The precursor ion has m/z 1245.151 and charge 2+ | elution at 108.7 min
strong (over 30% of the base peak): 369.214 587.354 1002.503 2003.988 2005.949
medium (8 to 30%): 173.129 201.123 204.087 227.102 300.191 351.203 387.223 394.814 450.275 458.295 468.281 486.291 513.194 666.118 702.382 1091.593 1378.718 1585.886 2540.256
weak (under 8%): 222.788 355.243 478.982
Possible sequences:
  SLVSVPEGNDISSIFELDPTTLR: 90%
Mods: none; Chemical formula: C109H177N27O39; Share of listed intensity explained: 73%; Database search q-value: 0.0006; Source protein: Inositol 1,4,5-trisphosphate-gated calcium channel ITPR1 (Itpr1, P11881); Position in protein: 354-376; Taxon: Mus musculus; Measured neutral mass: 2488.287 Da; Cleavage: one end was not made by the enzyme
Peak labels: 587.354 -> y5; 702.382 -> y6; 1378.718 -> y12; 2003.988 -> y18; 1002.503 -> y18^2+; 201.123 -> b2; 300.191 -> b3; 387.223 -> b4; 486.291 -> b5; 369.214 -> b4-H2O; 468.281 -> b5-H2O; 173.129 -> a2; 458.295 -> a5; 227.102 -> PE internal; 513.194 -> PEGND internal

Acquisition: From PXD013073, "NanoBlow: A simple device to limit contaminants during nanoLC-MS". Organism of origin: Mus musculus. Recorded for this sample: material: brain tryptic digest; dose: 100 ng peptide injected. The sample was digested using trypsin. Instrument: Q Exactive; fragmentation: HCD.